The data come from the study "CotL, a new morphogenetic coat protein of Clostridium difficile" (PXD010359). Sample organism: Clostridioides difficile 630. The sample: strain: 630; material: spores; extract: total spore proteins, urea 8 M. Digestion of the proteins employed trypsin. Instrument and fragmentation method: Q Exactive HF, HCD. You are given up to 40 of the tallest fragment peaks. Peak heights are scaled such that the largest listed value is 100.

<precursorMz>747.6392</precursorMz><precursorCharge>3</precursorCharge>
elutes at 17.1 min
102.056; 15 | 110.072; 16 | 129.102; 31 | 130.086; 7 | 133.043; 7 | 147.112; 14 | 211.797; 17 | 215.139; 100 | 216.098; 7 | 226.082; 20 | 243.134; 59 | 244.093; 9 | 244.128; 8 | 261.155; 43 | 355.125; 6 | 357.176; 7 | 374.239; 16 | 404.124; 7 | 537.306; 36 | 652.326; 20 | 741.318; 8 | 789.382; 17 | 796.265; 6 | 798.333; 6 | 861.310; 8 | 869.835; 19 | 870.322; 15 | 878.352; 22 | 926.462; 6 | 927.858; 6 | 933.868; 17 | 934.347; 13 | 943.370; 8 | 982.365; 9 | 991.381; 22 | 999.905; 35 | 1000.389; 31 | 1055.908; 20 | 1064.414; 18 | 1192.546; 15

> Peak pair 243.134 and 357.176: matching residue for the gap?
That is a gap of 114.042, so it matches asparagine (N) (residue mass 114.043).

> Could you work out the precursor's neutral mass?
Neutral mass = 3 × (m/z − 1.00728) = 2239.896 Da.

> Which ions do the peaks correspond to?
102.06 -> Imm-E, 110.07 -> Imm-H, 129.10 -> y1-18, 130.09 -> y1-17, 133.04 -> Imm-C(cam), 147.11 -> y1, 215.14 -> a2, 216.10 -> internal EN-28, 226.08 -> internal EN-18, 243.13 -> b2, 244.09 -> internal EN, 244.13 -> y2-17, 261.16 -> y2, 357.18 -> b3, 374.24 -> y3, 404.12 -> internal NEC[Carbamidomethyl], 537.31 -> y4, 652.33 -> y5, 741.32 -> y11(2+), 789.38 -> y6, 798.33 -> y12(2+), 869.84 -> y13-17(2+), 878.35 -> y13(2+), 926.46 -> y7, 933.87 -> y14-18(2+), 934.35 -> b14(2+), 982.37 -> b15-17(2+), 991.38 -> y15-17(2+), 999.91 -> y15(2+), 1055.91 -> y16-17(2+), 1064.41 -> y16(2+), 1192.55 -> y9

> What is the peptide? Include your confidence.
IENEC[Carbamidomethyl]NC[Carbamidomethyl]EHEHHDYLNK
Match confidence: 99%
Not ruled out: none found

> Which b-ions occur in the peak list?
b2, b3 and b14.

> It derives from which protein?
Peroxiredoxin (cotE, Q18BV5), residues 240 to 256.